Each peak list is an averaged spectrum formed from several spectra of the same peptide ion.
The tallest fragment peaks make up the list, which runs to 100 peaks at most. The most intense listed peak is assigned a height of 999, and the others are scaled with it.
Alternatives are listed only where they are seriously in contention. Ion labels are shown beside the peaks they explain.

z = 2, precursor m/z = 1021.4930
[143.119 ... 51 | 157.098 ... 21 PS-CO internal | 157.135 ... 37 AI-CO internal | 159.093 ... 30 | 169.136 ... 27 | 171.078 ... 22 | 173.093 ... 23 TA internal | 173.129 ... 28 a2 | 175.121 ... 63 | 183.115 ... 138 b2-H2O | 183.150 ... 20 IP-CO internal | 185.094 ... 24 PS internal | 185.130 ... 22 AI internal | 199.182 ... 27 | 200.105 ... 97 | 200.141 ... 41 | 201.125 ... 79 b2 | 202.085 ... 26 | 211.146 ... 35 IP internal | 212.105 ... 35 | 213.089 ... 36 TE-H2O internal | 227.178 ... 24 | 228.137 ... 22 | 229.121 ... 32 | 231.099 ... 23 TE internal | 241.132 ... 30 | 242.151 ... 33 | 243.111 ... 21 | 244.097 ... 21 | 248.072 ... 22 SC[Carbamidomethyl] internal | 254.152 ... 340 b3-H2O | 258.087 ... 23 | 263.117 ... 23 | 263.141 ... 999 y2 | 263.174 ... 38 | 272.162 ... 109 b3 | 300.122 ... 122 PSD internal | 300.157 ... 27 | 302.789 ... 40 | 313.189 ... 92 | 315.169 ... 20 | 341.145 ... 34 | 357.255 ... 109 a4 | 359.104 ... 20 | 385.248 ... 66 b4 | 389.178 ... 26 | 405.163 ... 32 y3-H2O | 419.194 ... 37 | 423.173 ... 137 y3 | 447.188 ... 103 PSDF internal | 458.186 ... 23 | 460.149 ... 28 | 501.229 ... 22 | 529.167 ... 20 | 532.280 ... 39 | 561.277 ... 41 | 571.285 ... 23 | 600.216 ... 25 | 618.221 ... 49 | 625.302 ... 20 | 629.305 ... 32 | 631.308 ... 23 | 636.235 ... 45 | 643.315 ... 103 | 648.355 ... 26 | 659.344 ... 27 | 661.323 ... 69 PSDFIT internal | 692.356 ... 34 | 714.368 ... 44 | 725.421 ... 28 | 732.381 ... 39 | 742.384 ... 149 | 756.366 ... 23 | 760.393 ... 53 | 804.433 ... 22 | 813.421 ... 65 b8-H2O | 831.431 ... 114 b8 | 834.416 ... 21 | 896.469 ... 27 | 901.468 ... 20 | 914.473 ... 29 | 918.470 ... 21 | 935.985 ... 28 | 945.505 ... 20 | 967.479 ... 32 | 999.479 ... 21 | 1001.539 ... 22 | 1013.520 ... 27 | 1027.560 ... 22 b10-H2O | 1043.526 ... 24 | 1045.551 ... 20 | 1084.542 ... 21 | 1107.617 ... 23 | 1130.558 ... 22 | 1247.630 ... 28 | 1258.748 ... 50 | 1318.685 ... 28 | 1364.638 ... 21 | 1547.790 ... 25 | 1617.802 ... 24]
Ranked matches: {"VTAIPSDFITVASTESC[Carbamidomethyl]PF": 0.90}
PTMs: carbamidomethylation on C17 | Elemental formula: C91H140N20O31S | Calculated mass: 2040.9714 Da | Intensity explained: 53% | Backbone bonds with an ion: 6 of 18 | Residues the ladder does not order: V1-T2, P5-F8, I9-S16, P18-F19

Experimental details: Sampled organism(s): Escherichia coli. Fragmentation = HCD.